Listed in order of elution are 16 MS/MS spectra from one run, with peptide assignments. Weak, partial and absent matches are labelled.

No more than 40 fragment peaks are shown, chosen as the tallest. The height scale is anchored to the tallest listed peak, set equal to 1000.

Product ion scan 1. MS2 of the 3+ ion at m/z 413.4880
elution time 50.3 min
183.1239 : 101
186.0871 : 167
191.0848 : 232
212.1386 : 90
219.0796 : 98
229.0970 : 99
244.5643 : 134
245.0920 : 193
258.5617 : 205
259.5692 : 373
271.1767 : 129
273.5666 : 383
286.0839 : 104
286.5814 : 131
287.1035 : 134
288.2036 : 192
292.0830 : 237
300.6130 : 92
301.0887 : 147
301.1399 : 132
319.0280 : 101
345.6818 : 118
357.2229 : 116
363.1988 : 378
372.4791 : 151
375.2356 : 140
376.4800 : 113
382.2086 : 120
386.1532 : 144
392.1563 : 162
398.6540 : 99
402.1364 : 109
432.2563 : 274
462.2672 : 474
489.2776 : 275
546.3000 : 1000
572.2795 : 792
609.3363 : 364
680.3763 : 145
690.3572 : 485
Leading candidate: unknown

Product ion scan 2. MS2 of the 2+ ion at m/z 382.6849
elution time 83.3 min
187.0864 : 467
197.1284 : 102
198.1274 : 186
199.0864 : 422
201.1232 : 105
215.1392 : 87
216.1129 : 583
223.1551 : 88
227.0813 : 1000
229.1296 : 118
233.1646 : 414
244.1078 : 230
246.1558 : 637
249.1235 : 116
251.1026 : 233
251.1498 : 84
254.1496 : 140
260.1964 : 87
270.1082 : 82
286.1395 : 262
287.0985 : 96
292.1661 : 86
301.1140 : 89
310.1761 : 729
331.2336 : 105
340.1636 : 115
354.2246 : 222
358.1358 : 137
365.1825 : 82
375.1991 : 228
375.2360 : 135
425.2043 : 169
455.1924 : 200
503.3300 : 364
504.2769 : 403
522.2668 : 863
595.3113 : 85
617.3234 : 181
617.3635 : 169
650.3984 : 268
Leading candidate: unknown

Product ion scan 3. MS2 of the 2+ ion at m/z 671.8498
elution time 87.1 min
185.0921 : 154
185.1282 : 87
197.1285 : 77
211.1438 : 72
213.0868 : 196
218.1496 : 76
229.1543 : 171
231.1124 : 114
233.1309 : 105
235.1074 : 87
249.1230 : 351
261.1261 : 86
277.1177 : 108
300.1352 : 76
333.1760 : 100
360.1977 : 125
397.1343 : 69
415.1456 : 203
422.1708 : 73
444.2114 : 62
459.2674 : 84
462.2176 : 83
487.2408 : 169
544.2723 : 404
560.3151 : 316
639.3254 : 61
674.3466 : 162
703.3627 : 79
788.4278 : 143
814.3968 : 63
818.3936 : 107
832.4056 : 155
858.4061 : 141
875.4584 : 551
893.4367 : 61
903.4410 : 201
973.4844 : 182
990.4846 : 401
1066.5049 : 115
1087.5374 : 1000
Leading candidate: unassigned

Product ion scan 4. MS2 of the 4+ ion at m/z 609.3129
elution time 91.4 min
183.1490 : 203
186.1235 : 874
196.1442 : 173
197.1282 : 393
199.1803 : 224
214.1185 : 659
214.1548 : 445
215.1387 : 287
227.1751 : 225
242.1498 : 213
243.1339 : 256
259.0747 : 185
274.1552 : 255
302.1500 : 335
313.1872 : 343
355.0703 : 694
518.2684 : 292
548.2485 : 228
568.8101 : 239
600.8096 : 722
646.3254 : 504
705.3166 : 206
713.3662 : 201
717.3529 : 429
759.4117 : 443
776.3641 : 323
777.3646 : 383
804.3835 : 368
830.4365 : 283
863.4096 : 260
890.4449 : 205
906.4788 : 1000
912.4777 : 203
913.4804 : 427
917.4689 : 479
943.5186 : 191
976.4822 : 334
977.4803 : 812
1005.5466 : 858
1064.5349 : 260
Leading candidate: no confident match

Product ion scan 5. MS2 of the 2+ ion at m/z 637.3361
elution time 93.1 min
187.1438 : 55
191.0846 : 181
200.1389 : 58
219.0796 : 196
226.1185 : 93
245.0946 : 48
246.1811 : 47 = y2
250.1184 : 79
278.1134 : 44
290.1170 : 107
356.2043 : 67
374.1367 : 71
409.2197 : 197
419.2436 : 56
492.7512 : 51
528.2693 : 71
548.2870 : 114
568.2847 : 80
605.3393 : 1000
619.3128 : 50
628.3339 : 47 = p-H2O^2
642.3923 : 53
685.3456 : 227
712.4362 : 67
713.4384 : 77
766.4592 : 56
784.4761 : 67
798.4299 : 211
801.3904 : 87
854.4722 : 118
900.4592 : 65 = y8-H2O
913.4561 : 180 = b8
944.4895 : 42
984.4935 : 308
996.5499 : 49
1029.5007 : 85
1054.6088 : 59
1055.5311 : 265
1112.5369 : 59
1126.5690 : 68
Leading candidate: QINSLDELDVK [tentative, 45%]

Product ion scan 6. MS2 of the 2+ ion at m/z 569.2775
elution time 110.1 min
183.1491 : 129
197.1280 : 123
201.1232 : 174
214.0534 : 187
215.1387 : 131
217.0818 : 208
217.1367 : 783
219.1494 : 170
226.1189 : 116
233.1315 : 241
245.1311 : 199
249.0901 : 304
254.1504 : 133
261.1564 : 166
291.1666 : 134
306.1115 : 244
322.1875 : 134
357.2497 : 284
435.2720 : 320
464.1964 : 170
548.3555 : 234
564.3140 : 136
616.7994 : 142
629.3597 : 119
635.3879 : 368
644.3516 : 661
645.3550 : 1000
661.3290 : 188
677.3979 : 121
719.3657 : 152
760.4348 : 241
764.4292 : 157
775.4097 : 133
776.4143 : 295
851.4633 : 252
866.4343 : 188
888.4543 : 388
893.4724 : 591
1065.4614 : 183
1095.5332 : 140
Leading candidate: none found

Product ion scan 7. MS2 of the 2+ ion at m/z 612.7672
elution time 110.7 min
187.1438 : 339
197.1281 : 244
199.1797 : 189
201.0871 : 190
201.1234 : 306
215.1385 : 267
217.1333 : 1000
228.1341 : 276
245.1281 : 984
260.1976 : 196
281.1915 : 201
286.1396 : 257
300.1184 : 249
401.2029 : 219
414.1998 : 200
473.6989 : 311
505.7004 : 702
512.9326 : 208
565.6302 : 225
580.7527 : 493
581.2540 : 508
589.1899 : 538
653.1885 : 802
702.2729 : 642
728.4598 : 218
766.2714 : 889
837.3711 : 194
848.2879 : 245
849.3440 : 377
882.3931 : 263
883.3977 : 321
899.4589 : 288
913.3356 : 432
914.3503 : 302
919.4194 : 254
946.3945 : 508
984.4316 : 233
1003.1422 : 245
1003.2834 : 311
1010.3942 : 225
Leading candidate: no confident match

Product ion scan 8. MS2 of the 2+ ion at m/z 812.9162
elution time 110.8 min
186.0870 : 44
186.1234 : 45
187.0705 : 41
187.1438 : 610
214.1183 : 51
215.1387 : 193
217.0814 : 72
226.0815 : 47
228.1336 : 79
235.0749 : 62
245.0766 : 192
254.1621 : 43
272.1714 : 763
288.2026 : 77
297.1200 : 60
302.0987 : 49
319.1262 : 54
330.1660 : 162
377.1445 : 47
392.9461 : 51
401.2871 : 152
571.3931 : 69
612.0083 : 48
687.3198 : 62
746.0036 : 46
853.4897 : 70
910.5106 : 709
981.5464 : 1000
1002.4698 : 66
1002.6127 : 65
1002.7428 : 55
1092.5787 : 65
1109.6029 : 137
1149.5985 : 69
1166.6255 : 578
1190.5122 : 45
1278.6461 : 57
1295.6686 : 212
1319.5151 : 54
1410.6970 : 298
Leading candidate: not identified

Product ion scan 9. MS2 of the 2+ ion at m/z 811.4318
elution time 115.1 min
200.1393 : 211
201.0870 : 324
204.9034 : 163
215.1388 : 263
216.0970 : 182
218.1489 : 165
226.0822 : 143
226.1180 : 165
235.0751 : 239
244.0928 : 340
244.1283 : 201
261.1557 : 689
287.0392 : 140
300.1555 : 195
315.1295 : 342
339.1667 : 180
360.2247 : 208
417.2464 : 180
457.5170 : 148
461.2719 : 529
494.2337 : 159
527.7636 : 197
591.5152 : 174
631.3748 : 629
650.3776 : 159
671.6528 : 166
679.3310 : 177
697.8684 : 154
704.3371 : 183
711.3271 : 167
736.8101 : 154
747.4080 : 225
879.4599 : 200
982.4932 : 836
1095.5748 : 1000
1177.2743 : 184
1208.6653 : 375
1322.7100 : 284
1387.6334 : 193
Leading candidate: no peptide assigned

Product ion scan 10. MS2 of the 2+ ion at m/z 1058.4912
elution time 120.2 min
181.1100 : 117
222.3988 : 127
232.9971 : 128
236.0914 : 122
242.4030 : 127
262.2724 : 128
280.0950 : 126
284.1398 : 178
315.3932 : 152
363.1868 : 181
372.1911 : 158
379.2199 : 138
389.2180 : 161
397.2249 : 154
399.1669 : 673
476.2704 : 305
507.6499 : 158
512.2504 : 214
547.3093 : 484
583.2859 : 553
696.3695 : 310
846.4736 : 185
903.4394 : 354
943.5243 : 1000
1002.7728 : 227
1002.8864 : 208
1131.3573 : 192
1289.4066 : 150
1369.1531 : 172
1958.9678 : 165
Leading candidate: no confident match

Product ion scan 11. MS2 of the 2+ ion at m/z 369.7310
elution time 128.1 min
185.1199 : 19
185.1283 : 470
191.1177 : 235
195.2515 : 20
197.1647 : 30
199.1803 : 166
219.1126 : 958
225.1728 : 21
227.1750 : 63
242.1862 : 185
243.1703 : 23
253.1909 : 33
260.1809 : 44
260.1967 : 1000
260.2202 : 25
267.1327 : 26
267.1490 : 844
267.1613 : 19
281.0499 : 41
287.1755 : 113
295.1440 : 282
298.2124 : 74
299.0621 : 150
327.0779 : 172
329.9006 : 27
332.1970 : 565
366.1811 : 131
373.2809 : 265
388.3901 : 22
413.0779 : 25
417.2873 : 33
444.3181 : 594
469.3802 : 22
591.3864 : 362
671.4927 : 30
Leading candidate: no reliable match

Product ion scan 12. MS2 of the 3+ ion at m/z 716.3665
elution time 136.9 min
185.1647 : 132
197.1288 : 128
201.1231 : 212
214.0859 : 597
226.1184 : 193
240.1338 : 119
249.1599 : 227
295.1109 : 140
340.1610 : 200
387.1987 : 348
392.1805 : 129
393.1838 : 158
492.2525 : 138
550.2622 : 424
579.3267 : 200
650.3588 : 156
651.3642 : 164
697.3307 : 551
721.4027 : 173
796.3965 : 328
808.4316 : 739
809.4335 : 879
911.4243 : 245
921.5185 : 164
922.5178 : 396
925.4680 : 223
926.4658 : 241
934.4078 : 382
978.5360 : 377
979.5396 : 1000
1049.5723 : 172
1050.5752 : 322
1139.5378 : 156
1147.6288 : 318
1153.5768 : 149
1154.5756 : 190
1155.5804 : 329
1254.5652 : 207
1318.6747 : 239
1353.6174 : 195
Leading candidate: unidentified

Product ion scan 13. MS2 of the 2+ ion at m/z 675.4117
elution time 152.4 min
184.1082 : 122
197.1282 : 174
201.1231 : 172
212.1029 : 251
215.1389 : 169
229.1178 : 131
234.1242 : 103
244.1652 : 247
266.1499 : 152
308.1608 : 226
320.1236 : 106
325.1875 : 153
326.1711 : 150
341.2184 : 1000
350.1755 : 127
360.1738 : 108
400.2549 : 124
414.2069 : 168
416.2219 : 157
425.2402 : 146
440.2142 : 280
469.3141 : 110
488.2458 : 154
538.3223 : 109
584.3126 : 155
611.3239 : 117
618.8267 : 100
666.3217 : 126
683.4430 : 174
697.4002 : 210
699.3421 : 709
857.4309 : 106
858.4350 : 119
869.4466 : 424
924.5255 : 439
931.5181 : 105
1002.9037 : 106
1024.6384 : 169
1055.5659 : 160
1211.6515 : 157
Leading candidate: none found

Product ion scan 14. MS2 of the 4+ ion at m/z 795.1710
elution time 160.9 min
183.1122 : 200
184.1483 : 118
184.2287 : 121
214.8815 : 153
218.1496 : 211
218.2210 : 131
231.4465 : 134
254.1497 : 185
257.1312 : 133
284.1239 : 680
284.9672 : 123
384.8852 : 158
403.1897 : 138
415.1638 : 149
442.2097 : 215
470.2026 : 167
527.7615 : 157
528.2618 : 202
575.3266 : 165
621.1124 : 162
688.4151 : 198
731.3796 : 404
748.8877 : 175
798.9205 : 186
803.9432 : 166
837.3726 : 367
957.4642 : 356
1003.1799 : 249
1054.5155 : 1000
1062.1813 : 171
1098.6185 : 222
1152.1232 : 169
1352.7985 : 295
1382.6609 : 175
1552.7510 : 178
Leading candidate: unknown

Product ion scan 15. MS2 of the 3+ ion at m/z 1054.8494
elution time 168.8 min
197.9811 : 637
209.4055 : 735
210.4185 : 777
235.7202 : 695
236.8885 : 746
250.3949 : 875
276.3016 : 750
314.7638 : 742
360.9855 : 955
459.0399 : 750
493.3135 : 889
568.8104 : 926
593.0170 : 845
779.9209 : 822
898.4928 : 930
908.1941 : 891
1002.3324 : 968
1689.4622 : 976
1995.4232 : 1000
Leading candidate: no peptide assigned

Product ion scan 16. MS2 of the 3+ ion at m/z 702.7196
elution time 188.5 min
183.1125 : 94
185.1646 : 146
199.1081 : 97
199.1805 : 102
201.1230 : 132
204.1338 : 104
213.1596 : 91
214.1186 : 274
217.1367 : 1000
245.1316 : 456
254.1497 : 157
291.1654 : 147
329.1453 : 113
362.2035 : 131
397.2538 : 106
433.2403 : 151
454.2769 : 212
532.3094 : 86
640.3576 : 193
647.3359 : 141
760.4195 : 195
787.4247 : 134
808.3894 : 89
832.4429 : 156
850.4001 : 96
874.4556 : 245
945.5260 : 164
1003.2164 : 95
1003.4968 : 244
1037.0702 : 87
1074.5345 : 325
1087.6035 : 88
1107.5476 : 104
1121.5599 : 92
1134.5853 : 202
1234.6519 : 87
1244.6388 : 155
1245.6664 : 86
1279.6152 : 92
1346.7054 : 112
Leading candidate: none found

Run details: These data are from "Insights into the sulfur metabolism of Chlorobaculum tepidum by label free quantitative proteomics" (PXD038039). The sample was obtained from Chlorobaculum tepidum TLS. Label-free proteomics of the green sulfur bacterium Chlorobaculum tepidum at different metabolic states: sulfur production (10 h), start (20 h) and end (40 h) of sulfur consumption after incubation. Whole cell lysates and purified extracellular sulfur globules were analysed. Recorded for this sample: material: whole cell lysate; time: 40 hours post incubation. Proteolysis: trypsin. MS2 fragmentation method: HCD.